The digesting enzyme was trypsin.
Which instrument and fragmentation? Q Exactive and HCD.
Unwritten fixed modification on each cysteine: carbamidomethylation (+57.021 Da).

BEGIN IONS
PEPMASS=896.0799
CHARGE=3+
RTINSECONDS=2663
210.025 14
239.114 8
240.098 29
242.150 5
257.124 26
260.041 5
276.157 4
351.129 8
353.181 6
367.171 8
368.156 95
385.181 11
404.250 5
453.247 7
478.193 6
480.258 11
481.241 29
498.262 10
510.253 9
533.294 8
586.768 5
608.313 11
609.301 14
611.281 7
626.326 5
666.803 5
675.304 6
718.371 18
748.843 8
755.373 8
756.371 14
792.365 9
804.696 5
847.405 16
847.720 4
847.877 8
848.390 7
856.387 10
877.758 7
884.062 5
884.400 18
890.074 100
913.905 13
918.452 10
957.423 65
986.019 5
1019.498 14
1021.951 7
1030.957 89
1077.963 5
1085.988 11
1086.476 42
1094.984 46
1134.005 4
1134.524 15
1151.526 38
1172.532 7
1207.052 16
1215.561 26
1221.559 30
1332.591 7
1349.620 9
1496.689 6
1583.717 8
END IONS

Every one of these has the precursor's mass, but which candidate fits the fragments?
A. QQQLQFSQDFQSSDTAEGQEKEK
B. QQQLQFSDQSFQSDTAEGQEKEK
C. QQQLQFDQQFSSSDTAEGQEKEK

The peptide is QQQLQFSDQSFQSDTAEGQEKEK (B). Number of matched b and y ions: 23 for A, 28 for B and 20 for C.

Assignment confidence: high
Peak assignments: b2-H2O+ at 239.114, b2-NH3+ at 240.098, QL internal at 242.150, b2+ at 257.124, y2+ at 276.157, b3-H2O+ at 367.171, b3-NH3+ at 368.156, b3+ at 385.181, y3+ at 404.250, QFSD internal at 478.193, b4-H2O+ at 480.258, b4-NH3+ at 481.241, b4+ at 498.262, y9++ at 510.253, y4+ at 533.294, b5-H2O+ at 608.313, b5-NH3+ at 609.301, y11++ at 611.281, b5+ at 626.326, y12-NH3++ at 666.803, y12++ at 675.304, y6+ at 718.371, y13++ at 748.843, b6-H2O+ at 755.373, b6-NH3+ at 756.371, y14++ at 792.365, y7+ at 847.405, y15-NH3++ at 847.877, y15++ at 856.387, precursor-H2O+++ at 890.074, y16++ at 913.905, y8+ at 918.452, y17++ at 957.423, y9+ at 1019.498, y18-H2O++ at 1021.951, y18++ at 1030.957, y19-H2O++ at 1085.988, b9-NH3+ at 1086.476, y19++ at 1094.984, y10+ at 1134.524, y20++ at 1151.526, b10-H2O+ at 1172.532, y21-NH3++ at 1207.052, y21++ at 1215.561, y11+ at 1221.559, y12-NH3+ at 1332.591, y12+ at 1349.620, y13+ at 1496.689, y14+ at 1583.717